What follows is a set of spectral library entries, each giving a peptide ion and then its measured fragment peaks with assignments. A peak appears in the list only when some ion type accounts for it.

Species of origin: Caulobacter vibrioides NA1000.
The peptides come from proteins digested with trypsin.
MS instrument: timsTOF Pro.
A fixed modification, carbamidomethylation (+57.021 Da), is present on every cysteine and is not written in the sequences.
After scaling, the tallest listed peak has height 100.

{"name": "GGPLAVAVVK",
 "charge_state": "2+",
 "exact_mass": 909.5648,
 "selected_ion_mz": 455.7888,
 "mz": [246.181, 282.180, 341.220, 345.250, 355.233, 368.227, 369.247, 378.214, 396.219, 398.768, 416.289, 452.283, 515.350, 586.391, 699.472],
 "intensity": [3, 7, 9, 12, 19, 9, 2, 3, 6, 32, 12, 17, 31, 100, 43],
 "ann": ["y2", "PLA internal", "AVAV internal", "y3", "LAVA internal", "a5", "VAVV internal", "b5-H2O", "b5", "y8(2+)", "y4", "PLAVA internal", "y5", "y6", "y7"]}
ID confidence: 99%